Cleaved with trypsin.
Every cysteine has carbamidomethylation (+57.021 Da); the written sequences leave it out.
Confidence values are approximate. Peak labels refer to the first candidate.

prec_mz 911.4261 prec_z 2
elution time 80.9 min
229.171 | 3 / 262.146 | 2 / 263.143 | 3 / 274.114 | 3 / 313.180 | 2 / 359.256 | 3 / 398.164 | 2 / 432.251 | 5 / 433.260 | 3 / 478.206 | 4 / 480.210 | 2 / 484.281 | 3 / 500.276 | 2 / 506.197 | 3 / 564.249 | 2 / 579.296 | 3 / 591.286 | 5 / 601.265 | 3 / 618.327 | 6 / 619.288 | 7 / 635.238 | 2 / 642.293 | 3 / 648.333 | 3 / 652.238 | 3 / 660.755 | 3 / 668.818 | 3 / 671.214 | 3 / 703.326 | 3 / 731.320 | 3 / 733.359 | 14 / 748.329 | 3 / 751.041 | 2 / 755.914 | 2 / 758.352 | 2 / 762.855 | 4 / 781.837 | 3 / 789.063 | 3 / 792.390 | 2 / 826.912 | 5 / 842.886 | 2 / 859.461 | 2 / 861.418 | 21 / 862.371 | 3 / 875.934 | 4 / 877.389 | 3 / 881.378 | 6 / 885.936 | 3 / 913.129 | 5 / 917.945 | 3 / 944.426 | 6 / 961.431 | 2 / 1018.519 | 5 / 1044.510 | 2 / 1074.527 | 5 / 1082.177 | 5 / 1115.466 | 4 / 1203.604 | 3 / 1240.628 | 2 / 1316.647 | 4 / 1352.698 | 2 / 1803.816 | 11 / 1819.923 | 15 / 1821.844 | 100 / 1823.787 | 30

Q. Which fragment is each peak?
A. 262.146 -> y2 +SR; 432.251 -> y4 +GI; 618.327 -> y5 +W; 733.359 -> y6 +D; 861.418 -> y7 +Q; 1074.527 -> y9 +NV; 1316.647 -> y11 +LE; 506.197 -> b4; 619.288 -> b5 +L; 748.329 -> b6 +E; 862.371 -> b7 +N; 961.431 -> b8 +V; 601.265 -> b5-H2O; 944.426 -> b8-NH3; 478.206 -> a4; 591.286 -> a5; 1821.844 -> precursor

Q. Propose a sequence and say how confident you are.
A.
* FGDWLENVQDWGISR | 99%

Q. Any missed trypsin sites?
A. No, none.